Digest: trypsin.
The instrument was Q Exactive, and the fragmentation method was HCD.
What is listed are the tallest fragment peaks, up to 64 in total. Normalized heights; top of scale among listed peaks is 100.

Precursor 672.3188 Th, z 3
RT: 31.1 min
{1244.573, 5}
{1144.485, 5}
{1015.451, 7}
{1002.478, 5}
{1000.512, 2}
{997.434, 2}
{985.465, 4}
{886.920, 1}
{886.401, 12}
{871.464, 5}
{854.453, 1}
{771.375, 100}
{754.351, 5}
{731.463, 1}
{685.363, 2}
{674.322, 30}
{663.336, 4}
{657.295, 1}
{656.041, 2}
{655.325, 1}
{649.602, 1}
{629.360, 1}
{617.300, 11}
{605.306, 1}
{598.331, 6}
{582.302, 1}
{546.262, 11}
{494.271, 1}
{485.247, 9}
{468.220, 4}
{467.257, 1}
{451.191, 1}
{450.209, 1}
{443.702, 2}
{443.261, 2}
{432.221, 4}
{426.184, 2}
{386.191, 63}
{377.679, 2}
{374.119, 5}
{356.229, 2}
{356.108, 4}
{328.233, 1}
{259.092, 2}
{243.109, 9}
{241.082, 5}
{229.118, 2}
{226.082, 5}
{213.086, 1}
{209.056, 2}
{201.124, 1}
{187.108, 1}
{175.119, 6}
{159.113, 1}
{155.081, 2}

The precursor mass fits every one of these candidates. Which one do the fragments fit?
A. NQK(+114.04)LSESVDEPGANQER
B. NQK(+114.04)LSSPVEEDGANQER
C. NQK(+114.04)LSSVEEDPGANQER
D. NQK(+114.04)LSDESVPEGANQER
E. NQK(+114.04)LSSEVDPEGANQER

C, i.e. NQK(+114.04)LSSVEEDPGANQER. The b and y ions that match come to 15 for A, 10 for B, 19 for C, 10 for D and 12 for E.

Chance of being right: 99%
Fragment ions: 771.375 y7 | 386.191 y7 2+ | 674.322 y6 | 886.401 y8 | 546.262 y4 | 617.300 y5 | 485.247 b3 | 243.109 b2 | 1015.451 y9 | 598.331 b4 | 175.119 y1 | 1244.573 b10 | 1144.485 y10 | 241.082 int. EE-H2O | 871.464 b7 | 226.082 b2-NH3 | 374.119 int. EED | 754.351 y7-NH3 | 356.108 int. EED-H2O | 432.221 y3 | 468.220 b3-NH3 | 443.261 int. K(+114.04)LS | 1000.512 b8 | 356.229 int. K(+114.04)L | 377.679 y7-NH3 2+ | 155.081 int. PG | 443.702 y8 2+ | 997.434 y9-H2O | 259.092 int. EE | 229.118 int. VE | 685.363 b5 | 886.920 y15 2+ | 159.113 int. SV-CO | 657.295 y6-NH3 | 187.108 int. SV | 328.233 int. K(+114.04)L-CO | 213.086 int. DP | 201.124 int. LS